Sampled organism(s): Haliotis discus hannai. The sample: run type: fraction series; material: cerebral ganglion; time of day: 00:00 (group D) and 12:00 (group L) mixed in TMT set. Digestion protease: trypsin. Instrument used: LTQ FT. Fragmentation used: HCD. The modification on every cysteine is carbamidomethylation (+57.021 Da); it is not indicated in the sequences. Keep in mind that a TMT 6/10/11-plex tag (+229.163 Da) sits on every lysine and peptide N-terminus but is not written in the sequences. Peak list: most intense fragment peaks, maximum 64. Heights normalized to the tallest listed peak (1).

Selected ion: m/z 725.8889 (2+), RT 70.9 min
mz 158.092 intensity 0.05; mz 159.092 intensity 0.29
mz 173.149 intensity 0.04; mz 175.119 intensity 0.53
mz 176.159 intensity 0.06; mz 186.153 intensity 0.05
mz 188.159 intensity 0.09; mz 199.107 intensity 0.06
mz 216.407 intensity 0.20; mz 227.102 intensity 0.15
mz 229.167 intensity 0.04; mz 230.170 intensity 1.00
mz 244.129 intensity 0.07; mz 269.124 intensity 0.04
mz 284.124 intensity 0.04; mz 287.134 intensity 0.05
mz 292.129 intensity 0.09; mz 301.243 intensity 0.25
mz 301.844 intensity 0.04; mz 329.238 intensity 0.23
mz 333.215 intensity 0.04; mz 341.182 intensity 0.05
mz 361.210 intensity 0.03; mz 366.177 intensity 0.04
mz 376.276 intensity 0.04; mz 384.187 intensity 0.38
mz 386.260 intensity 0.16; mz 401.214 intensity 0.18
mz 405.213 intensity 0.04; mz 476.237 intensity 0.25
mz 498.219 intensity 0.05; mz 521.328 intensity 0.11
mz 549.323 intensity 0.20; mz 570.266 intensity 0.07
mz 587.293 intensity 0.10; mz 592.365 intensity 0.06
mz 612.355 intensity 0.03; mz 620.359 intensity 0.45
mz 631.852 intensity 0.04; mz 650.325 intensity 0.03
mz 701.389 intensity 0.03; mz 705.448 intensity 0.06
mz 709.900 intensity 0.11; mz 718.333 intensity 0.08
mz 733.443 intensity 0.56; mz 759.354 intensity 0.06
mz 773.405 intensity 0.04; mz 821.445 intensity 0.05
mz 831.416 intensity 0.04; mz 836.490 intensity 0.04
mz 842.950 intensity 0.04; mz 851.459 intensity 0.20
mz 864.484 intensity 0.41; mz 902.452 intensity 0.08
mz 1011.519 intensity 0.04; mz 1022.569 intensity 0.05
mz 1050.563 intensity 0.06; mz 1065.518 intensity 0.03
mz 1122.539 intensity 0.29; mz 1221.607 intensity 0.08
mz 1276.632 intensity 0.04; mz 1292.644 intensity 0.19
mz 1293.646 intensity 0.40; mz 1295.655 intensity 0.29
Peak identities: y(1)-NH3 = 158.09, imm(W) = 159.09, y(1) = 175.12, internal PE-CO = 199.11, internal PE = 227.10, intact tag = 230.17, y(2)-NH3 = 287.13, internal GYA = 292.13, a(1) = 301.24, b(1) = 329.24, y(3)-NH3 = 384.19, b(2) = 386.26, y(3) = 401.21, internal GYAI = 405.21, a(3) = 521.33, b(3) = 549.32, y(4)-NH3 = 570.27, y(4) = 587.29, a(4) = 592.37, b(4) = 620.36, a(5) = 705.45, y(5) = 718.33, b(5) = 733.44, y(6) = 831.42, a(6) = 836.49, b(6) = 864.48, y(7) = 902.45, a(7) = 1022.57, b(7) = 1050.56, y(8) = 1065.52, y(9) = 1122.54
Putative peptide: VGYAIMWPER
Confidence in the match: 99%
Also possible: n/a
Matched intensity: 68%
Backbone bonds with an ion: 8 of 9
Protein: Metalloprotease (A0A0E3IRT4)
Residues: 416-425
Precursor neutral mass: 1449.763 Da
Order not shown by the fragments: P8-E9